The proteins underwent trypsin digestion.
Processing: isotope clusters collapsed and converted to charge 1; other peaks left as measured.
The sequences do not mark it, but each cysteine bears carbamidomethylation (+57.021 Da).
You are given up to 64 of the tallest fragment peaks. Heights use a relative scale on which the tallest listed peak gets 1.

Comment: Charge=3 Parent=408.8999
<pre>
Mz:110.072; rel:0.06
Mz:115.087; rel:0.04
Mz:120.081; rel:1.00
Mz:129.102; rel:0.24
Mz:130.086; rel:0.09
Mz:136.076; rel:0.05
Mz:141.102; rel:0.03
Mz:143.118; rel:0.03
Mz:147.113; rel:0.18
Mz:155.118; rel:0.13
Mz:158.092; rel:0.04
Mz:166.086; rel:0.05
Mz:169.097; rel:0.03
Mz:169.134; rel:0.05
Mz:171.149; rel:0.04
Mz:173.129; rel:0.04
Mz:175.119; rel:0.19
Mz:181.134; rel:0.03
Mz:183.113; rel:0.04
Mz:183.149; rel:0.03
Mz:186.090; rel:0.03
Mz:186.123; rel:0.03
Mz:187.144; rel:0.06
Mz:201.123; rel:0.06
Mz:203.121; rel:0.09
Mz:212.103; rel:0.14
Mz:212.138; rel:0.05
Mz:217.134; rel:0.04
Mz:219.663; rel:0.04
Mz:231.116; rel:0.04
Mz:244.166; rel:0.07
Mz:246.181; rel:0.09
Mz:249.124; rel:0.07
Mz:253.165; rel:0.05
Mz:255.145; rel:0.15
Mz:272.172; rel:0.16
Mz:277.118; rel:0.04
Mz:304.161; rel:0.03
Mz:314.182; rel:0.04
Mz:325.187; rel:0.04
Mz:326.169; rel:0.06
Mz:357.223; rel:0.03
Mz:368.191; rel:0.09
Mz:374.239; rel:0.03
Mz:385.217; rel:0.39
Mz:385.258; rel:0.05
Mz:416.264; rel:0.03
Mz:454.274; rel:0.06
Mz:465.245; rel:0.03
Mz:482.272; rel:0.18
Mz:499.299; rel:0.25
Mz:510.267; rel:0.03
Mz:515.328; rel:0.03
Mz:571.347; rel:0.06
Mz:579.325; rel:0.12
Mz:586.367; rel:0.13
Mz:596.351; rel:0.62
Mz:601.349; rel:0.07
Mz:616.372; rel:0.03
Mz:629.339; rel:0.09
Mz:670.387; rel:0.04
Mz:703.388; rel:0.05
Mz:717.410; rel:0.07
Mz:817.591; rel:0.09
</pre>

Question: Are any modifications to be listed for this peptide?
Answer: No, none to report.

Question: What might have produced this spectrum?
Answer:
1) KGQAPFPNLPR (prob. 99%)

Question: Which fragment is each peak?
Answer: immonium F (120.081), y(1)-NH3 (158.092), b(2)-NH3 (169.097), y(1) (175.119), b(2) (186.123), PN internal (212.103), y(2)-NH3 (255.145), y(2) (272.172), b(3) (314.182), PNL internal (325.187), a(4) (357.223), b(4)-NH3 (368.191), b(4) (385.217), y(3) (385.258), a(5) (454.274), b(5)-NH3 (465.245), b(5) (482.272), y(4) (499.299), y(5)-NH3 (579.325), y(5) (596.351), a(6) (601.349), b(6) (629.339)

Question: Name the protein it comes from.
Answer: Protein polybromo-1 isoform X1 (LOC118270246, A0A9R0DVM1, Spodoptera frugiperda), residues 1549 to 1559 (other genes whose proteins hold it: 3).